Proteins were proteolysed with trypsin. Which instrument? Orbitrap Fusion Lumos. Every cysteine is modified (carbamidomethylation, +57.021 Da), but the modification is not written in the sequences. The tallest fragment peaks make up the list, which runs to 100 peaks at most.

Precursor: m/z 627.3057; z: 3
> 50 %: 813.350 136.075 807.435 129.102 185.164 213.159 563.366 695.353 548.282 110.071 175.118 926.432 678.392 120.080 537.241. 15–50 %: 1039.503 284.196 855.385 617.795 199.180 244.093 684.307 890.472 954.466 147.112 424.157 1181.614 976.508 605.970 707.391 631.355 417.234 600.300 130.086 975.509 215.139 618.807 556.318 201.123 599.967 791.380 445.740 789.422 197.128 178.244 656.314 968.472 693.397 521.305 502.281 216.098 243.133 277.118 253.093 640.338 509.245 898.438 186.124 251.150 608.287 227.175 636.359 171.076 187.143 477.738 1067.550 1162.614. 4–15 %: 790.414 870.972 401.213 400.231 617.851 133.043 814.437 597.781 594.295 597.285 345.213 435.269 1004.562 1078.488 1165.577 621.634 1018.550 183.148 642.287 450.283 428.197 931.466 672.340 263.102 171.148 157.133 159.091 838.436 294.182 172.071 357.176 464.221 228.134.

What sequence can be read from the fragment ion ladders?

The precursor at m/z 627.3057, charge 3+, has a neutral mass of 1878.895 Da.

y ions read from the C-terminal end; the starting point is water plus a proton (19.018):
y1 147.112: +128.094 = K
y2 294.182: +147.070 = F
y3 450.283: +156.101 = R
y4 563.366: +113.083 = L/I
y5 678.392: +115.026 = D
y6 807.435: +129.043 = E
y7 954.466: +147.031 = M(+15.99)
y8 1067.550: +113.084 = L/I
What is left from the last y ion to MH+: 812.35 = residues left unassigned

We read the b series from the N-terminus, starting from a proton (1.007):
b2 172.071: +171.064 = a gap consistent with G + N
b4 424.157: +252.086 = a gap consistent with D + H
b5 537.241: +113.084 = L/I
b6 684.307: +147.066 = F
b7 813.350: +129.043 = E
b8 926.432: +113.082 = L/I

Combined: [gap 171.064][gap 252.086]LFELM[Oxidation]EDLRFK. These steps give only the mass of each gap. L is written for L/I.

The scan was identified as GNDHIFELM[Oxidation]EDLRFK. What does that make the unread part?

171.064 = GN (calculated 171.064)
252.086 = DH (calculated 252.086)
Calculated mass 1878.893 Da; observed 1878.895 Da.

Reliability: near certain
Marked peaks: {"110.071": "immonium H", "120.080": "immonium F", "129.102": "y1-H2O", "130.086": "y1-NH3", "147.112": "y1", "172.071": "b2", "294.182": "y2", "424.157": "b4", "445.740": "y7-CH4SO++", "450.283": "y3", "477.738": "y7++", "509.245": "a5", "537.241": "b5", "563.366": "y4", "605.970": "parent-CH4SO+++", "621.634": "parent-NH3+++", "640.338": "y10-CH4SO++", "656.314": "a6", "672.340": "y10++", "678.392": "y5", "684.307": "b6", "789.422": "y6-H2O", "790.414": "y6-NH3", "807.435": "y6", "813.350": "b7", "890.472": "y7-CH4SO", "898.438": "a8", "926.432": "b8", "954.466": "y7", "1067.550": "y8"}
Probably mixed in: VIALCPIM[Oxidation]YR/2 at m/z 626.33, with y1 175.118, b2 213.159, b3 284.196, y5 695.353, y6 855.385, y7 968.472, y8 1039.503